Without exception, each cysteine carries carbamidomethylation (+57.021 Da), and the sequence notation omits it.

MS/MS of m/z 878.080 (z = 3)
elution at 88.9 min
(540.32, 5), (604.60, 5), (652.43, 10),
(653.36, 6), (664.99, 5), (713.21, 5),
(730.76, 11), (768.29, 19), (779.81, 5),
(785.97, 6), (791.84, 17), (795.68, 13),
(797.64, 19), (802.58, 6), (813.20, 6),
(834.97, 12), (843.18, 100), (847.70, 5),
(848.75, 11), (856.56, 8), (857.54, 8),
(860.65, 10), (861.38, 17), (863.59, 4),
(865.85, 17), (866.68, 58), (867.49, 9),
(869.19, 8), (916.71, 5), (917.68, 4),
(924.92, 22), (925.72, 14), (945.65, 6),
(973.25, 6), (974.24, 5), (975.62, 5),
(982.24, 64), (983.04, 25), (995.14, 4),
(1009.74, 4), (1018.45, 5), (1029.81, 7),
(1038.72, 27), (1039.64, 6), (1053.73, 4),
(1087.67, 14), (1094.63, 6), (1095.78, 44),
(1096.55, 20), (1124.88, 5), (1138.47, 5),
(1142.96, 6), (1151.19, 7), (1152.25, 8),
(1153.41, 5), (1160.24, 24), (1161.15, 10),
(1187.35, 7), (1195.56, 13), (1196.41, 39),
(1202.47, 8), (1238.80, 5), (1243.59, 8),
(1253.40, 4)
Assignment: ELAENLNVCFNCDHHIALTAYK
Assignment confidence: 99%
Molecular formula: C114H174N32O36S2
Theoretical neutral mass: 2631.2210 Da
Intensity explained: 30%
Backbone bonds with an ion: 9 of 21
Protein's organism: Staphylococcus aureus
Neutral mass: 2631.218 Da
Assigned peaks: 982.24 y(16)++; 1095.78 y(18)++; 1038.72 y(17)++; 1160.24 y(19)++; 924.92 y(15)++; 797.64 y(20)+++; 795.68 y(13)++; 1195.56 y(20)++; 730.76 y(18)+++; 652.43 b(6)-H2O; 664.99 y(11)++; 540.32 b(5)-NH3; 1053.73 y(9)

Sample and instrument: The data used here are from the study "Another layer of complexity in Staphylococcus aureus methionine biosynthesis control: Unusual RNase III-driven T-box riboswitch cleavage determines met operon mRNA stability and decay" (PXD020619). Species of origin: Staphylococcus aureus subsp. aureus str. Newman. Sample details: strain: Newman; material: cells; medium: chemically defined medium without methionine; treatment: methionine addition after methionine deprivation; dose: 10 mM methionine; time: 240 min after methionine addition; method: Orbitrap Elite, label-free. Proteins were digested with trypsin. Method used for fragmentation: CID. Fragment m/z values are accurate only to about 0.5.